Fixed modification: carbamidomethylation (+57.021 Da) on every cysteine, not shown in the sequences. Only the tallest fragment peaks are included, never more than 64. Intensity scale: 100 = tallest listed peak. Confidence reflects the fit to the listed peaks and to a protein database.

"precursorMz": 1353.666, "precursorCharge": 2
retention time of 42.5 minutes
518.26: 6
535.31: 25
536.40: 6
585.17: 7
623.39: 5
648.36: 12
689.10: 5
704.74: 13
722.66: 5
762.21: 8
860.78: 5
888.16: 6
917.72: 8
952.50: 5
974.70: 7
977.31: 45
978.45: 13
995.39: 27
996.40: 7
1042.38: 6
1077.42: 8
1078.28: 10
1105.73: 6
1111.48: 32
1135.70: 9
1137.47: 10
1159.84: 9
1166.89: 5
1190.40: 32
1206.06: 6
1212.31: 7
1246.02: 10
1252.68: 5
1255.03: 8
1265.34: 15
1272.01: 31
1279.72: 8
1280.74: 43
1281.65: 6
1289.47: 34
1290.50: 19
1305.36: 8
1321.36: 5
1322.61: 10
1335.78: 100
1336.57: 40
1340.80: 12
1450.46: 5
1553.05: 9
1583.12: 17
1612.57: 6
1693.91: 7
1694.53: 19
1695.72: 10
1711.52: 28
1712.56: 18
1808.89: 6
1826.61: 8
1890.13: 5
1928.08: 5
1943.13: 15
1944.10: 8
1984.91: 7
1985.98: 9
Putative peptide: EVKEHVGTDQFGNKYYYIPQYK, 99%
Formula: C126H180N30O37
Explained intensity: 41%
Bonds covered: 11 of 21
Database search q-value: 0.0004
Protein: NADH dehydrogenase [ubiquinone] 1 alpha subcomplex assembly factor 2 (NDUFAF2, Q8N183)
Organism: Homo sapiens
Order not fixed by the main ion series: V2-E4, G7-T8, Q10-N13, P19-Y21
Assignments: 535.31: y4 | 648.36: y5 | 1137.47: y8 | 1265.34: y9 | 1711.52: y13 | 1826.61: y14 | 1984.91: y16 | 1042.38: y17^2 | 1111.48: y18^2 | 1289.47: y21^2 | 623.39: b5 | 995.39: b9 | 1280.74: b21^2 | 518.26: y4-NH3 | 1808.89: y14-H2O | 762.21: b7-NH3 | 977.31: b9-H2O | 1252.68: b11-H2O | 536.40: y4+i | 996.40: b9+i | 1712.56: y13+i | 1985.98: y16+i

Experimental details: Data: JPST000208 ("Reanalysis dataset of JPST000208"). Biological source: Homo sapiens. The sample: material: cultured cells; health: colorectal cancer; mixed cell lines: SW480 (non-metastatic) and SW620 (metastatic). Proteolysis was carried out with trypsin. Which instrument? LTQ Orbitrap Velos. Low-resolution MS/MS; allow 0.5 m/z on fragment masses.